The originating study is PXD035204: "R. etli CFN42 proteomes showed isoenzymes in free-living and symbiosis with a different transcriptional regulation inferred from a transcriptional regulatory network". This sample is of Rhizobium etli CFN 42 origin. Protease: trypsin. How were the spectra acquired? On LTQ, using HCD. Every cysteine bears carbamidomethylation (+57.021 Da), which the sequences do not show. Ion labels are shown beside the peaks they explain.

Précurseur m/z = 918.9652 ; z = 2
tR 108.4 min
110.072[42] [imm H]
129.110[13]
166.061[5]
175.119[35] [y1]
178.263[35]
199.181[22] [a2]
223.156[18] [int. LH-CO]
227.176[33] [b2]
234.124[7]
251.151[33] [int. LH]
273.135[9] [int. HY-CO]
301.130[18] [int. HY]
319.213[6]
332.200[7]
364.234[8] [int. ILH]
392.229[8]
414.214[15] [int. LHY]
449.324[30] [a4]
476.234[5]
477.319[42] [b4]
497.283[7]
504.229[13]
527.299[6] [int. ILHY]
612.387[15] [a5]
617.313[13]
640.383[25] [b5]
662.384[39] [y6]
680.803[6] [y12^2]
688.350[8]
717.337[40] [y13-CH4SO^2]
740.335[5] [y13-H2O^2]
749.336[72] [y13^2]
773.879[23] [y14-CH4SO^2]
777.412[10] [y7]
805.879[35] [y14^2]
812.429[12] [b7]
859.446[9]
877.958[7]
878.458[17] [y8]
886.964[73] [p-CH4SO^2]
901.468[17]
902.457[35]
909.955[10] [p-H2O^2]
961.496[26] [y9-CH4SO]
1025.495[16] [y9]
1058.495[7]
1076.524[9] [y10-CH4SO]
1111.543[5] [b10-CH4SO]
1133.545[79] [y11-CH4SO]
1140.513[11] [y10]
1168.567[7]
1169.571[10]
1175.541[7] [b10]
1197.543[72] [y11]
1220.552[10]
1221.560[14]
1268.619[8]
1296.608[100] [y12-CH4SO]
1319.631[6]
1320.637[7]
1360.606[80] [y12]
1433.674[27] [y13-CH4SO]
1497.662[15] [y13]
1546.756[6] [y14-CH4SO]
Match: LILHYGDM[Oxidation]TDSSSLIR
Est. probability: 0.99
Modified residues: oxidation on M8
Elemental formula: C79H129N21O27S
Error: +3.9 ppm
Share of listed intensity explained: 81%
Cleavages seen: 10 of 15
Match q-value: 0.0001
Protein match: GDP-mannose 4,6-dehydratase (noeL1, Q2KC60)
Residues: 57-72
Taxon: Rhizobium etli
Residues the ladder does not order: S11-I15